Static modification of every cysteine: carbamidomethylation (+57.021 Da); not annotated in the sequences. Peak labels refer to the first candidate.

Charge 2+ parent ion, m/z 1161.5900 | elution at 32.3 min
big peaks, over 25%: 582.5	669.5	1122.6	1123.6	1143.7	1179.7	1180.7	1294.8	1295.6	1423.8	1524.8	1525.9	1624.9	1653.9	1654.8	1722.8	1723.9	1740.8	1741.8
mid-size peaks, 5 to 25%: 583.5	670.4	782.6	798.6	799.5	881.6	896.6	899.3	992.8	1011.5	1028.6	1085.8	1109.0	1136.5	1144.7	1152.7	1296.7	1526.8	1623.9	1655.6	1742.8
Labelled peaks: y5 = 582.5, y5 isotope = 583.5, y6 = 669.5, y6 isotope = 670.4, y7 = 782.6, b7 = 798.6, b8-H2O = 881.6, y8 = 896.6, b9 = 1028.6, y10 = 1122.6, y10 isotope = 1123.6, b10 = 1143.7, b10 isotope = 1144.7, p-H2O++ = 1152.7, y11 = 1179.7, y11 isotope = 1180.7, y12 = 1294.8, y12 isotope = 1295.6, y13 = 1423.8, y14 = 1524.8, y14 isotope = 1525.9, y15 = 1623.9, b15 = 1653.9, b15 isotope = 1654.8, b16-H2O = 1722.8, b16-NH3 = 1723.9, b16 = 1740.8, b16 isotope = 1741.8
Best hit: IEDDILVTEN(+0.98)GPENLSPQIPK
Match confidence: 99%
Mass error: +0.7 ppm
Bonds covered: 10 of 20
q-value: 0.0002
Precursor neutral mass: 2321.165 Da
Order not fixed by the main ion series: I1-L6, P12-E13, P17-K21

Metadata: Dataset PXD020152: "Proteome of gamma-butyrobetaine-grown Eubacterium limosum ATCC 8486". The sample analysed here came from Eubacterium limosum. The sample: strain: ATCC 8486; genome: CP019962.1; material: cells; treatment: gamma-butyrobetaine as growth substrate; dose: 50 mM; medium: defined anaerobic low salt medium. Digestion was done with trypsin. The experiment used Orbitrap Fusion as its mass spectrometer. Fragment tolerance: 0.5 m/z.